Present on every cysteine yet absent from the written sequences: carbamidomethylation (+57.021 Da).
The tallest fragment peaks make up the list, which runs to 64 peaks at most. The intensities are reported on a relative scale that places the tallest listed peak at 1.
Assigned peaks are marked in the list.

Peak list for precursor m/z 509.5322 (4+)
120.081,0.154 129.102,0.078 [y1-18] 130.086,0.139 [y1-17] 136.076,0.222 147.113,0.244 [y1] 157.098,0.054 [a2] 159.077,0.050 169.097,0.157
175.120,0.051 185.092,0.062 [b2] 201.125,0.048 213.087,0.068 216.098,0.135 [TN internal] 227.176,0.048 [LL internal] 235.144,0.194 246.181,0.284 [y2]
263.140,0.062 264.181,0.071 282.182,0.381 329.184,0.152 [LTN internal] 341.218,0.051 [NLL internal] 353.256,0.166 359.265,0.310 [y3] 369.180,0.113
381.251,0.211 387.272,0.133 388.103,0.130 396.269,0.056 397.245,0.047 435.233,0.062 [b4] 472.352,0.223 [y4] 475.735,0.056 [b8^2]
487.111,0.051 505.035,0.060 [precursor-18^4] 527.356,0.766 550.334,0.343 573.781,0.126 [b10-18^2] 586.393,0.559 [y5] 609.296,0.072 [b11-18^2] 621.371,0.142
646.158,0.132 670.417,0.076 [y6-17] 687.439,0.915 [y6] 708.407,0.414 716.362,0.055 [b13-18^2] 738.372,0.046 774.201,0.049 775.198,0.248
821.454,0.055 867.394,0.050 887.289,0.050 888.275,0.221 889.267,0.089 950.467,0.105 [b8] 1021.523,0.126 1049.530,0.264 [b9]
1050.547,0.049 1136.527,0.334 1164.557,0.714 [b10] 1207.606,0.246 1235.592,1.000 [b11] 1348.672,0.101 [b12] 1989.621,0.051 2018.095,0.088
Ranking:
1. SPLHKEEEVDALTNLLVK, 99%
PTMs: none; Elemental formula: C90H151N23O30; Precursor mass error: -0.0 ppm; Explained intensity: 50%; Bonds covered: 12 of 17; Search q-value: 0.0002; Source protein: Lipoma-preferred partner homolog (LOC113504183, A0A7E5WN26); Position in protein: 250-267; Neutral mass: 2034.100 Da; Residues whose order the peaks leave open: S1-P2, L3-H4, K5-E8

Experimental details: Species listed for the study: Spodoptera frugiperda and Trichoplusia ni. Recorded for this sample: strain: High Five; material: cells; extract: tryptic peptides, high pH reversed-phase prefractionated; method: MaxQuant Andromeda peak list, HCD FTMS. Digested with trypsin. Fragments with a clear isotope pattern were recalculated as singly charged ions.